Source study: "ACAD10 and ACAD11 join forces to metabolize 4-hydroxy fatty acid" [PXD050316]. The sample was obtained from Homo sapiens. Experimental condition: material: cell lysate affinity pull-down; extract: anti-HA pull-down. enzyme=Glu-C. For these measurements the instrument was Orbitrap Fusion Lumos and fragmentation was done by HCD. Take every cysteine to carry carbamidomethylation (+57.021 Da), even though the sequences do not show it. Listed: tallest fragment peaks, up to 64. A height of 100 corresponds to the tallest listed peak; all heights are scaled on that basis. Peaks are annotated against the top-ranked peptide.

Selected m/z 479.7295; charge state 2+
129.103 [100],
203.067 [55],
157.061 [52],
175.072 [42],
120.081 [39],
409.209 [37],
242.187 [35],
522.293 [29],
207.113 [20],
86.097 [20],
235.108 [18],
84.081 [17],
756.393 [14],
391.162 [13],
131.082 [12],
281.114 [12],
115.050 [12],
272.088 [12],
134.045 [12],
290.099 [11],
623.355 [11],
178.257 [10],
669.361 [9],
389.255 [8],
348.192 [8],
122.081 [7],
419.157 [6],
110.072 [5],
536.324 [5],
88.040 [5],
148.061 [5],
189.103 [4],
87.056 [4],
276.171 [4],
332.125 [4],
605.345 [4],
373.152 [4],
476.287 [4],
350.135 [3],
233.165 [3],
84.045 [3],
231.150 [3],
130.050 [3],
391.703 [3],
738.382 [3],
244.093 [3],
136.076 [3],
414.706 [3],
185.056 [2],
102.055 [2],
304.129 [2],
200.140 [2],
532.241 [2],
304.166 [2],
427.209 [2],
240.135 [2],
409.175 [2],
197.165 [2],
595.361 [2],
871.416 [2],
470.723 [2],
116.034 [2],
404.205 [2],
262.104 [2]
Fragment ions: 84.081 [imm. K-NH3] | 86.097 [imm. L/I] | 88.040 [imm. D] | 116.034 [y1-H2O] | 120.081 [imm. F] | 134.045 [y1] | 175.072 [a2] | 185.056 [b2-H2O] | 203.067 [b2] | 207.113 [internal-SF-CO] | 235.108 [internal-SF] | 242.187 [internal-LK] | 262.104 [a3] | 272.088 [b3-H2O] | 276.171 [internal-KF] | 281.114 [y2] | 290.099 [b3] | 332.125 [internal-DSF-H2O] | 348.192 [internal-SFL] | 350.135 [internal-DSF] | 389.255 [internal-FLK] | 404.205 [b7-H2O++] | 409.209 [y3] | 419.157 [b4-H2O] | 427.209 [y7-H2O++] | 470.723 [precursor-H2O++] | 476.287 [internal-SFLK] | 522.293 [y4] | 532.241 [b5-H2O] | 536.324 [internal-FLKF] | 669.361 [y5] | 738.382 [y6-H2O] | 756.393 [y6] | 871.416 [y7]
Possible sequences:
* SDSFLKFD | 0.99
Mods: none
Theoretical neutral mass: 957.4444 Da
Mass error: +0.1 ppm
Explained intensity: 61%
Bond coverage: 7 of 7
Source protein: Protein SON (SON, P18583)
Location: 152-159
Order not shown by the fragments: none